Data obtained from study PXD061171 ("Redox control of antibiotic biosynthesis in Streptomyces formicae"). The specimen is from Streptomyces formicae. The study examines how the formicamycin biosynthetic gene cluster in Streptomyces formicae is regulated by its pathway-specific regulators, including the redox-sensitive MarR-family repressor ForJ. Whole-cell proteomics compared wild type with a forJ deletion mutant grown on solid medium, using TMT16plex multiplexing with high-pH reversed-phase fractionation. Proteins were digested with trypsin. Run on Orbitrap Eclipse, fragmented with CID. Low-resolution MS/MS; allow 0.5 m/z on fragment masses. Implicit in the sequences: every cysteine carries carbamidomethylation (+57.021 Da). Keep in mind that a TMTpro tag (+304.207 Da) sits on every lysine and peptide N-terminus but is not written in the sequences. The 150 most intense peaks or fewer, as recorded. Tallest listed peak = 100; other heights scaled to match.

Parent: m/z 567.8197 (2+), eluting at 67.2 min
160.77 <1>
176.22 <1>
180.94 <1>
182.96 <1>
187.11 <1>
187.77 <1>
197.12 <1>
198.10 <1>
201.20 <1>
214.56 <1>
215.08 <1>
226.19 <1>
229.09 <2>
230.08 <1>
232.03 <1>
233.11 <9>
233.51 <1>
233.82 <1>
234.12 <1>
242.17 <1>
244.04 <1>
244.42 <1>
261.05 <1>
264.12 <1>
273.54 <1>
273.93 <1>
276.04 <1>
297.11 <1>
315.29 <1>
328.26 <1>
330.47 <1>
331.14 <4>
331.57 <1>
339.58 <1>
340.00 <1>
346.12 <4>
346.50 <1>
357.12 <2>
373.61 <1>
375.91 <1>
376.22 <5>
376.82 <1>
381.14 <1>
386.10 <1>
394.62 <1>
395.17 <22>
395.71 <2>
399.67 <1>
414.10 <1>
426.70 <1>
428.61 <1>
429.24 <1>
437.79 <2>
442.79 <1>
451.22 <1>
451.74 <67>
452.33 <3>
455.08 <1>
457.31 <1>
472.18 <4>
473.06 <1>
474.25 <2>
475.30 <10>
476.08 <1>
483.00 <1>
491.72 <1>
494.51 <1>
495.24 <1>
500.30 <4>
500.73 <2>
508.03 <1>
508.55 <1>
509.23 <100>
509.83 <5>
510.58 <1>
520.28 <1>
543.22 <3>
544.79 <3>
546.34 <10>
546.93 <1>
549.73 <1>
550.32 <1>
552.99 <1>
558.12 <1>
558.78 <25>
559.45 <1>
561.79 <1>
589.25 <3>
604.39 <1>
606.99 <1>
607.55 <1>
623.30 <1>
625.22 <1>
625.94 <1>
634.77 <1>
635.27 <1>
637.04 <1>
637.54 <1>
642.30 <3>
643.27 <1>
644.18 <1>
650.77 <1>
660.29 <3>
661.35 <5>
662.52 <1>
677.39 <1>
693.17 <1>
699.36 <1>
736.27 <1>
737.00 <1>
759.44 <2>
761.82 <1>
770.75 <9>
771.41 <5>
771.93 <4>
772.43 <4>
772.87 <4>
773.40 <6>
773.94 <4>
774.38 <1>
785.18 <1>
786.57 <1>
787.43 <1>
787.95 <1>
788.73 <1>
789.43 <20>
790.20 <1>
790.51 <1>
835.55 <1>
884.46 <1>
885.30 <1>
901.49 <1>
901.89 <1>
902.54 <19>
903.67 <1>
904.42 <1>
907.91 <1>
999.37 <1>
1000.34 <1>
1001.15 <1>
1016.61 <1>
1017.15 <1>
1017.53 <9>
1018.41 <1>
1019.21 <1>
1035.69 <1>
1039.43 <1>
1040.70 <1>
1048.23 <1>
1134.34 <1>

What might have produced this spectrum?
AVADQLDV (prob. 99%)

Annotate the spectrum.
558.78 [prec-H2O++] | 789.43 [b5] | 902.54 [b6] | 546.34 [b3] | 475.30 [b2] | 233.11 [y2] | 1017.53 [b7] | 376.22 [b1] | 661.35 [b4] | 771.41 [b5-H2O] | 346.12 [y3] | 642.30 [y6-H2O] | 660.29 [y6] | 589.25 [y5] | 474.25 [y4] | 1018.41 [b7 M+1] | 903.67 [b6 M+1] | 662.52 [b4 M+1] | 643.27 [y6-H2O M+1]

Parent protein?
Cold-shock protein (J4032_34275, A0ABY3WWM7), residues 120 to 127; the same sequence is also encoded elsewhere (other genes: 1).

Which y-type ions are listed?
y2, y3, y4, y5 and y6.

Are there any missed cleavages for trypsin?
Missed sites: 0.

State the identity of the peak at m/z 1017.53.
m/z 1017.53: b7, the first 7 residues (AVADQLD), charge 1+.